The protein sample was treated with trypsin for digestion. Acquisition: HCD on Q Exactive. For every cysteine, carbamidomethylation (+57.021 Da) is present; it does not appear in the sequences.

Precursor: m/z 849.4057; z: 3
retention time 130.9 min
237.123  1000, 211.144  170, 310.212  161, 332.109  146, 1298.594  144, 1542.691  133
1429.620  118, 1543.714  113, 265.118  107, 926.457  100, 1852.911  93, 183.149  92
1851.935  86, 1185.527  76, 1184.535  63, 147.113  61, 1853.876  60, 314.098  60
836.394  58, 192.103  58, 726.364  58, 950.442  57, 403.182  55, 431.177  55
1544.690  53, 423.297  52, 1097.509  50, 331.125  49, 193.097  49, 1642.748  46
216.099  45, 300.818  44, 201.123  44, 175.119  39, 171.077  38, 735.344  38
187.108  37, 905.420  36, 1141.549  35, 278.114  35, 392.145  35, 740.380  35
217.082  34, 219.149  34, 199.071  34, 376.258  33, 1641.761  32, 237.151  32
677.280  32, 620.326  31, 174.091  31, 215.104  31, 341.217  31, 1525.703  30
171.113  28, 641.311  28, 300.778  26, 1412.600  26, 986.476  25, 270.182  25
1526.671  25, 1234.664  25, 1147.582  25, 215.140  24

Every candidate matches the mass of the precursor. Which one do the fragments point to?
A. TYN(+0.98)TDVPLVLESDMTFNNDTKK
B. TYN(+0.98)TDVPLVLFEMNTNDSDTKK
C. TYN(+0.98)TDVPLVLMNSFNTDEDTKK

TYN(+0.98)TDVPLVLMNSFNTDEDTKK, labeled C. In terms of matched b and y ions, the counts are 10 for A, 11 for B and 17 for C.

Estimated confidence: highly likely, 95%
Fragment matches:
237.123 → a2
211.144 → int PL
310.212 → int VPL
332.109 → int N(+0.98)TD
1298.594 → y11
1542.691 → y13
1429.620 → y12
265.118 → b2
926.457 → y16++
183.149 → int PL-CO
1851.935 → y16
1184.535 → y10
147.113 → y1
314.098 → int N(+0.98)TD-H2O
836.394 → y7
950.442 → y8
431.177 → int N(+0.98)TDV
423.297 → int PLVL
1097.509 → y9
331.125 → int NTD
216.099 → int NT
735.344 → y6
187.108 → int DV-CO
905.420 → b8
1141.549 → y20++
217.082 → int N(+0.98)T
199.071 → int N(+0.98)T-H2O
376.258 → y3
1641.761 → y14
677.280 → b6-H2O
620.326 → y5
215.104 → int DV
1525.703 → y13-NH3
1412.600 → y12-NH3
986.476 → b9-H2O